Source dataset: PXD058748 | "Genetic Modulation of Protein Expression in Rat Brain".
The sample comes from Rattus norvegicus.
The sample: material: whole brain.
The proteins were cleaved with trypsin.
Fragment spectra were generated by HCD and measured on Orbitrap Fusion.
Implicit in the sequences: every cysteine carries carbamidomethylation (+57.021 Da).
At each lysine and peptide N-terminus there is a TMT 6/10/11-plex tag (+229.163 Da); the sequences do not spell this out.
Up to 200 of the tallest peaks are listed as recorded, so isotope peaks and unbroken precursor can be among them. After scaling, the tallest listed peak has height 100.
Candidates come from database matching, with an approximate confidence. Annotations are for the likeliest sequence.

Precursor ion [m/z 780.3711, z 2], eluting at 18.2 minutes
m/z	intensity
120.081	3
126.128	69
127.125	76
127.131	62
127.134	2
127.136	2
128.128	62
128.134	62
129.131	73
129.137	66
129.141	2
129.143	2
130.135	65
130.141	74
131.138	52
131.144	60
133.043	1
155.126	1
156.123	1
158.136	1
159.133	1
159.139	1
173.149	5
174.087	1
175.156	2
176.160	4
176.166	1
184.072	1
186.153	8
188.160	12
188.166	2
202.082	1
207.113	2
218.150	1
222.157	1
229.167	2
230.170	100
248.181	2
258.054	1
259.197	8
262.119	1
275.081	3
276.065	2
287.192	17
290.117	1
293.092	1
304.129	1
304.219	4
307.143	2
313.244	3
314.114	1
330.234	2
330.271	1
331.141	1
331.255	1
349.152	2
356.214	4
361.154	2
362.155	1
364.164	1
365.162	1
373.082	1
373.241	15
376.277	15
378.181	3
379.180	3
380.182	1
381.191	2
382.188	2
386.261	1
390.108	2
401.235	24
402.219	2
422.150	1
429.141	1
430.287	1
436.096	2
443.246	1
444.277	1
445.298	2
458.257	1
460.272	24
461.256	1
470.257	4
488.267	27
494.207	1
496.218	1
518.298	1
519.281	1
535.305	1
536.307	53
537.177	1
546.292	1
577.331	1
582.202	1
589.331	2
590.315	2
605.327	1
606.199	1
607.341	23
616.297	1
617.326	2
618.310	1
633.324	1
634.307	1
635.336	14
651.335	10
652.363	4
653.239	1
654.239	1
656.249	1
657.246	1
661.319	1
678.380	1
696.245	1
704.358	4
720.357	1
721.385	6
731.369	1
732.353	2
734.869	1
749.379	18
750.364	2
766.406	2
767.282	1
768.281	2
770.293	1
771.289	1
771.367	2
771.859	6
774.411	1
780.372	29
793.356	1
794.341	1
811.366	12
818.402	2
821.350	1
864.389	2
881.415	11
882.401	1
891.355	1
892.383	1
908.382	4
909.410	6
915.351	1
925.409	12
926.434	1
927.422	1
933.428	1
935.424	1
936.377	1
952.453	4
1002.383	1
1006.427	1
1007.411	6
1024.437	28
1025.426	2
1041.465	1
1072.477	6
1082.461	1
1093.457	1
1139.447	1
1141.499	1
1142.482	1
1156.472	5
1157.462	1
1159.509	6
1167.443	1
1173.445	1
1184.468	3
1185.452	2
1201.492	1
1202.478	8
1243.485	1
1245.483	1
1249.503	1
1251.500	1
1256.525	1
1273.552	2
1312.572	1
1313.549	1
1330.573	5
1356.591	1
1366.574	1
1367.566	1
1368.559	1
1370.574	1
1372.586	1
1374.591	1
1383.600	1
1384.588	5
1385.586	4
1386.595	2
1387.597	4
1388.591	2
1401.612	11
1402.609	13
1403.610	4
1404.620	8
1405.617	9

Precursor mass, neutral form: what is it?
In daltons, 1558.728, from (m/z − 1.00728) × 2.

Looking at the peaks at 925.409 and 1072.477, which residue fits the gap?
The match is phenylalanine (F): gap 147.068, residue mass 147.068.

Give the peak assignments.
230.17 tag ion; 127.13 tag reporter; 130.14 tag reporter; 129.13 tag reporter; 126.13 tag reporter; 129.14 tag reporter; 130.14 tag reporter; 127.13 tag reporter; 128.13 tag reporter; 128.13 tag reporter; 131.14 tag reporter; 536.31 y2; 131.14 tag reporter; 780.37 precursor^2+; 1024.44 b7; 488.27 b3; 460.27 a3; 401.24 b2; 607.34 a4; 749.38 b5; 287.19 b1; 373.24 a2; 376.28 y1; 635.34 b4; 925.41 y5; 811.37 y4; 881.42 a6; 651.34 y3; 259.20 a1; 721.39 a5; 1007.41 b7-NH3; 771.86 precursor-NH3^2+; 1159.51 y7; 1072.48 y6; 909.41 b6; 1156.47 a8; 908.38 y5-NH3; 470.26 b3-H2O; 1184.47 b8; 120.08 immonium F; 275.08 internal NC; 617.33 b4-H2O; 1273.55 y8; 390.11 internal NCD; 276.07 internal CD; 127.13 tag reporter; 129.14 tag reporter; 732.35 b5-NH3; 349.15 internal NSF; 127.14 tag reporter; 129.14 tag reporter; 436.10 internal CDC; 771.37 precursor-H2O^2+; 519.28 y2-NH3; 331.14 internal NSF-H2O; 262.12 internal FN; 1006.43 b7-H2O; 618.31 b4-NH3; 202.08 internal NS; 1256.53 y8-NH3; 633.32 y3-H2O; 518.30 y2-H2O; 794.34 y4-NH3; 133.04 immonium C(cam); 634.31 y3-NH3; 1167.44 b8-NH3; 537.18 internal FNCD; 793.36 y4-H2O; 731.37 b5-H2O; 422.15 internal FNC; 1142.48 y7-NH3; 892.38 b6-NH3; 174.09 internal NS-CO; 184.07 internal NS-H2O; 1141.50 y7-H2O

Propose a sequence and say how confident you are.
GNSFNCDCK
Conf.: 0.99
Alternatives: none close

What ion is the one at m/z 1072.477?
That's y6 at m/z 1072.477, in other words the last 6 residues (FNCDCK), charge 1+.

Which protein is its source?
Leucine-rich glioma-inactivated protein 1 (Lgi1, Q8K4Y5), residues 172 to 180.